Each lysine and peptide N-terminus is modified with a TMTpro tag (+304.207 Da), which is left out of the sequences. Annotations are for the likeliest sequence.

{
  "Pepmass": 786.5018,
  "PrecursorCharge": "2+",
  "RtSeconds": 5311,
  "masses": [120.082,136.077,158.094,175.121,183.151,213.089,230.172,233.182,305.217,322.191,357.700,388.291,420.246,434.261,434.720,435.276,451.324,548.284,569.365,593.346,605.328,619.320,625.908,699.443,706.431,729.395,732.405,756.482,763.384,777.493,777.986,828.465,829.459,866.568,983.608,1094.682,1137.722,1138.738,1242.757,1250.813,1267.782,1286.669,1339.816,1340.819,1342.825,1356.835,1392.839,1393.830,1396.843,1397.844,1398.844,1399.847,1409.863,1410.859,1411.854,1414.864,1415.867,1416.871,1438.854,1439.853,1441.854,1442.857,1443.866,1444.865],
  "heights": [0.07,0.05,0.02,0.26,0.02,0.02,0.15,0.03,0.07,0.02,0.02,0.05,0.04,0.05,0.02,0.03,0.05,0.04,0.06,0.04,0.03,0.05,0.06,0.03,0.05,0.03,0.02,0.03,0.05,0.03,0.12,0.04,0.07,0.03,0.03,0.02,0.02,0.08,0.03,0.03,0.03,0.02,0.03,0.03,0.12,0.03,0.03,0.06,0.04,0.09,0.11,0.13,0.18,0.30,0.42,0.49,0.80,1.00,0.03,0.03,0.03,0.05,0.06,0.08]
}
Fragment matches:
175.121,y(1)
322.191,y(2)
435.276,y(3)
593.346,y(5)
706.431,y(6)
1138.738,y(7)
434.261,b(1)
866.568,b(2)
1137.722,b(5)
569.365,b(5)^2
1250.813,b(6)
625.908,b(6)^2
699.443,b(7)^2
158.094,y(1)-NH3
777.493,precursor-H2O^2
777.986,precursor-NH3^2
120.082,imm. F
305.217,cleaved tag
Sequences that fit:
- EKLSAIFR	moderate, 70%
- EKLSALFR	very weak, 25%
I/L variants: identical fragment masses.
Observed mass: 1570.989 Da

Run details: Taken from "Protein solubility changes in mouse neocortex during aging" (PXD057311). organism=Mus musculus. Proteins were proteolysed with trypsin. How were the spectra acquired? On Orbitrap Exploris 480, using HCD.